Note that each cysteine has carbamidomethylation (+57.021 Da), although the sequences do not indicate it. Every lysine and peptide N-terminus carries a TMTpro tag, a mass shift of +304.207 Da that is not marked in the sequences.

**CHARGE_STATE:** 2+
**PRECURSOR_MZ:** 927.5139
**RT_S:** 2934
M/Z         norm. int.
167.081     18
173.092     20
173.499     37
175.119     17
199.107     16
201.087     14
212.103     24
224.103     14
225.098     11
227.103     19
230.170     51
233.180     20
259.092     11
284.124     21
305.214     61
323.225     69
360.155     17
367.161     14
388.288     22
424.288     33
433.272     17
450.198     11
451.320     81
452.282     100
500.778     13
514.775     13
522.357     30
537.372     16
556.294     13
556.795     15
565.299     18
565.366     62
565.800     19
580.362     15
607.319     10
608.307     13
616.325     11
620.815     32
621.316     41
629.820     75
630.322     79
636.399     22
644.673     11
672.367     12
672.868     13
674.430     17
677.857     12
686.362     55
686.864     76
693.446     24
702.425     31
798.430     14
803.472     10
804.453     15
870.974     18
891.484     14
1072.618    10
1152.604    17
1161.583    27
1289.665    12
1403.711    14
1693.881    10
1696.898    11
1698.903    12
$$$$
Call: FIHTNEDLEK (confident)
Formula: C71[13C]14H134N16[15N]4O25
Calculated mass: 1853.0180 Da
Precursor error: -2.6 ppm
Matched intensity: 32%
Cleavages seen: 7 of 9
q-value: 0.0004
Precursor neutral mass: 1853.013 Da
Explained peaks: b1+ = 452.28, y1+ = 451.32, b2+ = 565.37, whole tag = 305.21, a1+ = 424.29, b3+ = 702.43, b7+ = 1161.58, y3+ = 693.45, y7+ = 1152.60, a3+ = 674.43, a2+ = 537.37, y2+ = 580.36, b9+ = 1403.71, b6-H2O++ = 514.78, y8+ = 1289.67, b4+ = 803.47

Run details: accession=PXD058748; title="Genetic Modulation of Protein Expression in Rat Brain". Source species: Rattus norvegicus. Experimental condition: material: whole brain. Cleavage enzyme: trypsin. Fragmentation by HCD; spectra measured on Orbitrap Fusion.